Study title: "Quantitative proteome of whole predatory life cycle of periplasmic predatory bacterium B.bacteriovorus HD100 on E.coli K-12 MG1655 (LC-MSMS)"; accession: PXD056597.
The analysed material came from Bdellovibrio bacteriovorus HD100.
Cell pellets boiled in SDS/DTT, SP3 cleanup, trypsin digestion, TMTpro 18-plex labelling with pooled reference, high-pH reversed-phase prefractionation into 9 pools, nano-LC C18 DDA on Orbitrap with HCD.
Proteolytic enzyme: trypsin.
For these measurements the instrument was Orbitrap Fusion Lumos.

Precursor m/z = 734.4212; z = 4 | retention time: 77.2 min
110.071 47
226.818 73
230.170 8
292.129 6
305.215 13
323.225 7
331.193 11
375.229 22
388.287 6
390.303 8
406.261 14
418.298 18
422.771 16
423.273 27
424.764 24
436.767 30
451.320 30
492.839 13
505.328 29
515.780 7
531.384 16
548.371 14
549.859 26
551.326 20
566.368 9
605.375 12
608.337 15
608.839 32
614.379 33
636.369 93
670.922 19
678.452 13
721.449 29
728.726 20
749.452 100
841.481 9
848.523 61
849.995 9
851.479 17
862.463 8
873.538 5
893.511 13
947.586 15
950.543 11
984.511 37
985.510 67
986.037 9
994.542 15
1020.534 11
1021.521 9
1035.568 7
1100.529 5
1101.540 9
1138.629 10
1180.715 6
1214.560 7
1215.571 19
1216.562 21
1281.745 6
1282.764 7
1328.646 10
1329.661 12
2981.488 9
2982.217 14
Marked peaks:
305.215  whole tag
406.261  b1
451.320  y1
492.839  y3++
505.328  b2
549.859  y4++
605.375  y5-H2O++
608.337  y16++++
614.379  y5++
636.369  b3
670.922  y6++
721.449  y7++
749.452  b4
841.481  y9-NH3++
848.523  b5
849.995  y9++
893.511  y10++
947.586  b6
994.542  y12++
1035.568  y13-NH3++
Top candidate: [TMTpro]-TVMIVVSDSQETIENTK[TMTpro]K[TMTpro] (confidence 0.99)
Explained intensity: 43% | Protein match: DNA binding HTH domain-containing protein (Bd1238, Q6MNL0) | Protein positions: 4-21 | Measured neutral mass: 2933.656 Da